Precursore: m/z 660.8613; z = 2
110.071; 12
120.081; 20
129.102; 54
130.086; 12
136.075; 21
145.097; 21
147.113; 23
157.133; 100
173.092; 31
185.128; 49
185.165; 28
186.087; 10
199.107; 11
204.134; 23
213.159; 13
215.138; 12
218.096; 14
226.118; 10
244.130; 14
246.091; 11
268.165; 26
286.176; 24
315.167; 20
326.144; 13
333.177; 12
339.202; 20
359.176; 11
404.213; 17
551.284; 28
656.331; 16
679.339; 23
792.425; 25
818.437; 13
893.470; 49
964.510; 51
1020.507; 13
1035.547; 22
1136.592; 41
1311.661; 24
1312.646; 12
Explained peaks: 147.113: y1+ | 204.134: y2+ | 333.177: y3+ | 404.213: y4+ | 551.284: y5+ | 679.339: y6+ | 792.425: y7+ | 893.470: y8+ | 964.510: y9+ | 1035.547: y10+ | 1136.592: y11+ | 185.128: b2+ | 286.176: b3+ | 129.102: y1-H2O+ | 130.086: y1-NH3+ | 315.167: y3-H2O+ | 268.165: b3-H2O+ | 339.202: b4-H2O+ | 157.133: a2+ | 145.097: internal TA-CO | 173.092: internal TA | 215.138: internal IT | 226.118: internal TAA-H2O | 244.130: internal TAA | 120.081: imm F
Ranked matches:
* AITAATLQFAEGK (99%)
Modified residues: none
Chemical formula: C59H97N15O19
Calculated mass: 1319.7085 Da
Matched intensity: 77%
Bonds covered: 11 of 12
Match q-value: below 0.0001
Taxon: Mus musculus
Observed mass: 1319.708 Da
Residues the ladder does not order: A1-I2

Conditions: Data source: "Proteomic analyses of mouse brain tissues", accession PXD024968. The biological source of the sample is Mus musculus. The proteins had been digested by trypsin. The fragmentation method was HCD, and the measurements were made on Q Exactive HF.